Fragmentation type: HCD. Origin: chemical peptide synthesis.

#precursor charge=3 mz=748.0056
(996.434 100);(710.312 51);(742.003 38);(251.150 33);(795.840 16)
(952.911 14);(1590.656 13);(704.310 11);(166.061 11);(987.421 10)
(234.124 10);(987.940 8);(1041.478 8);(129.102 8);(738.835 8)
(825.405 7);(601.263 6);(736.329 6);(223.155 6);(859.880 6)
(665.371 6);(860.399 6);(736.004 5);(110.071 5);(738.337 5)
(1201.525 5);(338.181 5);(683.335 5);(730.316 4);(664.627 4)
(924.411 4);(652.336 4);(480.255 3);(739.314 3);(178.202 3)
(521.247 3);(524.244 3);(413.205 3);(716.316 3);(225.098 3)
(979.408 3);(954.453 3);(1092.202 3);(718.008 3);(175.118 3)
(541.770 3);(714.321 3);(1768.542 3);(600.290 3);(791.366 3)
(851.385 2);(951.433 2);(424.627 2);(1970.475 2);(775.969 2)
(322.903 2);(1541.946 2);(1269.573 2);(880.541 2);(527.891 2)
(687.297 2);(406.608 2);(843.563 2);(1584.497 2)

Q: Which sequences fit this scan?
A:
1. IHSGEKPYEC(cam)SEC(cam)GKAFSR: 0.99

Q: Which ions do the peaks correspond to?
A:
110.071 → Imm-H
175.118 → y1
223.155 → a2
225.098 → internal HS
251.150 → b2
338.181 → b3
413.205 → y7 2+
480.255 → y4
521.247 → b9 2+
524.244 → b5
601.263 → b10 2+
652.336 → b6
664.627 → y17 3+
665.371 → y6
710.312 → y18 3+
742.003 → prec-H2O 3+
795.840 → y13 2+
825.405 → y7
851.385 → y14-NH3 2+
859.880 → y14 2+
924.411 → y15 2+
952.911 → y16 2+
954.453 → y8
987.421 → y17-H2O 2+
996.434 → y17 2+
1041.478 → y9
1201.525 → b10
1590.656 → y13